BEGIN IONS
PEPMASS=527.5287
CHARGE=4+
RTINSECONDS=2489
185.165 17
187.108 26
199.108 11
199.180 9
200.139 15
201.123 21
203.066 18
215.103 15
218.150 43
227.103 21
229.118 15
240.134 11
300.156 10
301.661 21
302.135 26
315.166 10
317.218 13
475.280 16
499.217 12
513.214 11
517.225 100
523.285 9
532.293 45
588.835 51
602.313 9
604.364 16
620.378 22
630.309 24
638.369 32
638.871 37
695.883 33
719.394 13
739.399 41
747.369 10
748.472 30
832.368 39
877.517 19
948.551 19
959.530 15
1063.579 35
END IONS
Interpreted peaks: 218.150 is y2 +AK; 317.218 is y3 +V; 620.378 is y6 +GFV; 748.472 is y7 +K; 877.517 is y8 +E; 948.551 is y9 +A; 1063.579 is y10 +D; 532.293 is y10^2+; 588.835 is y11^2+ +L; 638.369 is y12^2+ +V; 695.883 is y13^2+ +D; 739.399 is y14^2+ +S; 200.139 is b2 +AK; 315.166 is b3 +D; 517.225 is b5 +SD; 630.309 is b6 +I; 832.368 is b8 +SD; 201.123 is y2-17; 523.285 is y10-18^2+; 499.217 is b5-18; 602.313 is a6; 187.108 is internal DV-28; 203.066 is internal DS; 215.103 is internal DV; 229.118 is internal DI; 300.156 is internal LDA; 302.135 is internal SDV; 638.871 is y12^2+ isotope
Top candidate: AKDSDISDVLDAEKGFVVAK
Reliability: very strong
PTMs: none; Chemical formula: C92H151N23O33; Calculated monoisotopic mass: 2106.0845 Da; Precursor mass error: +0.6 ppm; Explained intensity: 82%; Cleavages seen: 14 of 19; Protein match: Peptidyl-prolyl cis-trans isomerase, PpiC-type (CT0203, Q8KFW7); Protein positions: 524-543; Precursor neutral mass: 2106.086 Da; Order not shown by the fragments: A1-K2, S4-D5, G15-V17, A19-K20

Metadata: The biological material was derived from Chlorobaculum tepidum TLS. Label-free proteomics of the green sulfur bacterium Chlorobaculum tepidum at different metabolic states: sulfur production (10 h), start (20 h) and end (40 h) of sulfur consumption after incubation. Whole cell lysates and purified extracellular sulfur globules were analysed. Sample details: material: extracellular sulfur globules; time: 20 hours post incubation. The proteins had been digested by trypsin. The peptide ions were fragmented by HCD.